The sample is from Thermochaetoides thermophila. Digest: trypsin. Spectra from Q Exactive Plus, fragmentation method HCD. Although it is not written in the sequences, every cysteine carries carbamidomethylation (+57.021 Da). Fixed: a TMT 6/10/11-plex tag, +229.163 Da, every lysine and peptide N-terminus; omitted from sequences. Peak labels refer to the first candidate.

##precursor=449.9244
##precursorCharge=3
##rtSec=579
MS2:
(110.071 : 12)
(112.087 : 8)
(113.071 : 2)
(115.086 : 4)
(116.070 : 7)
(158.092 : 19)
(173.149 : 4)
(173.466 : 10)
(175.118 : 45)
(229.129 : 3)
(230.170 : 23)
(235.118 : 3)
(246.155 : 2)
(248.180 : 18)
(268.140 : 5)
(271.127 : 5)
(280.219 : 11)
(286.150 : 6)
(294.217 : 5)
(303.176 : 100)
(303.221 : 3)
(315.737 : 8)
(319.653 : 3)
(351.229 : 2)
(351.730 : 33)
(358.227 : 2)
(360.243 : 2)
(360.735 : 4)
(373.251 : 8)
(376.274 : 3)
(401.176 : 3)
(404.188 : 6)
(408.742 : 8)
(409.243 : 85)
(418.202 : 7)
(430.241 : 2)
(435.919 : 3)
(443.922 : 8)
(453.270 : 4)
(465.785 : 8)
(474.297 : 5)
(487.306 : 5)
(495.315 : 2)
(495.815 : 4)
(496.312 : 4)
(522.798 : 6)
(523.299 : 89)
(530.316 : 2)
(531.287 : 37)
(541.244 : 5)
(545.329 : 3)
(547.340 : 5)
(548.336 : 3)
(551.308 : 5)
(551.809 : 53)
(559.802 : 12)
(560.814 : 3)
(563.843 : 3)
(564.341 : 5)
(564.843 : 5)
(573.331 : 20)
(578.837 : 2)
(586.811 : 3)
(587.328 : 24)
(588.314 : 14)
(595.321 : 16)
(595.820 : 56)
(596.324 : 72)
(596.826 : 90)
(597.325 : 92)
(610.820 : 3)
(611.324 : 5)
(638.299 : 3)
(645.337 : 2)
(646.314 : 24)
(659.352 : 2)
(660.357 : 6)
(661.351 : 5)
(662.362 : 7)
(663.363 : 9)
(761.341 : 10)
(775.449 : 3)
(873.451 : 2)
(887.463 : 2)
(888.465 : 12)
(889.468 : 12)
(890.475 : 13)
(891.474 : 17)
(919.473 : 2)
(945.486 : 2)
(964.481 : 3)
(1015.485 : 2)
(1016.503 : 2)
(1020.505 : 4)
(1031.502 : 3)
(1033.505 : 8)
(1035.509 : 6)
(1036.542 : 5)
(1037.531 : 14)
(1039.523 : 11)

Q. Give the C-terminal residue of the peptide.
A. R = arginine.

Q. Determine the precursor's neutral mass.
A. 1346.751 Da, i.e. (m/z − 1.00728) × 3.

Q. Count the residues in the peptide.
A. A total of 8 residues.

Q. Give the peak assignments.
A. 175.118 is y1 +R | 246.155 is y2 +A | 303.176 is y3 +G | 418.202 is y4 +D | 531.287 is y5 +I | 646.314 is y6 +D | 761.341 is y7 +D | 294.217 is b1++ +K | 351.730 is b2++ +D | 409.243 is b3++ +D | 465.785 is b4++ +I | 523.299 is b5++ +D | 551.809 is b6++ +G | 587.328 is b7++ +A | 158.092 is y1-NH3 | 229.129 is y2-NH3 | 286.150 is y3-NH3 | 401.176 is y4-NH3 | 443.922 is parent-H2O+++ | 112.087 is R-NH3 immonium | 230.170 is cleaved tag

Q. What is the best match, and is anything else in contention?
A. KDDIDGAR
Chance of being right: 99%

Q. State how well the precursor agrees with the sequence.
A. The theoretical value, m/z 449.9259, yields a relative error of -3.4 ppm.

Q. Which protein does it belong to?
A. U4/U6 snRNA-associated-splicing factor PRP24 (CTHT_0047040, G0S9S9, Chaetomium thermophilum), residues 412 to 419.